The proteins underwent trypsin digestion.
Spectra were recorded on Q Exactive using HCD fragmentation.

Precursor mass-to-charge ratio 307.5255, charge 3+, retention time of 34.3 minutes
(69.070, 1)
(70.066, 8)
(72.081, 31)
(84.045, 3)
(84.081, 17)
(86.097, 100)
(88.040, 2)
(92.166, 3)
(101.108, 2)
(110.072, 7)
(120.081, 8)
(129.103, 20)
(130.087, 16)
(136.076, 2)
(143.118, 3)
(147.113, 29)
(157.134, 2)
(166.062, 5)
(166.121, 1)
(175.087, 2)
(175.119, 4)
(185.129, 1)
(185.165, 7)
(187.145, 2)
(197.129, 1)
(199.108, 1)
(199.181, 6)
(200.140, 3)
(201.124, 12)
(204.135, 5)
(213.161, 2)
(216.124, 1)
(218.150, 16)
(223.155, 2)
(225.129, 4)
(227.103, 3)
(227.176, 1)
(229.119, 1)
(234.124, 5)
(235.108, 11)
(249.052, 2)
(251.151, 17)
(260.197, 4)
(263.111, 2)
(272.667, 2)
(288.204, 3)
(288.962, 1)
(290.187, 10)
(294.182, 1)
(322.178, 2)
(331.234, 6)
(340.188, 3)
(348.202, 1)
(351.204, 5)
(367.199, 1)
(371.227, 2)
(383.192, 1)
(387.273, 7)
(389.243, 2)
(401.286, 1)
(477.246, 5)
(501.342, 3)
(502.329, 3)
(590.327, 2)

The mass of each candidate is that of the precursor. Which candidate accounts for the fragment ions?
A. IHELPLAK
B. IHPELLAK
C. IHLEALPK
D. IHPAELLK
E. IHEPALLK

Choice B, IHPELLAK.

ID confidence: 0.99
Peak labels: immonium L/I at 86.097; y1 at 147.113; y1-H2O at 129.103; immonium K-NH3 at 84.081; b2 at 251.151; y1-NH3 at 130.087; y2 at 218.150; y2-NH3 at 201.124; immonium P at 70.066; immonium H at 110.072; y3 at 331.234; internal-LL-CO at 199.181; b4 at 477.246; internal-PE at 227.103; internal-PEL at 340.188; y2-H2O at 200.140; immonium E-H2O at 84.045; immonium K at 101.108; b5 at 590.327; internal-PEL-H2O at 322.178; a2 at 223.155; internal-LA-CO at 157.134; internal-PE-CO at 199.108; y3++ at 166.121; internal-LL at 227.176; internal-LA at 185.129; b3 at 348.202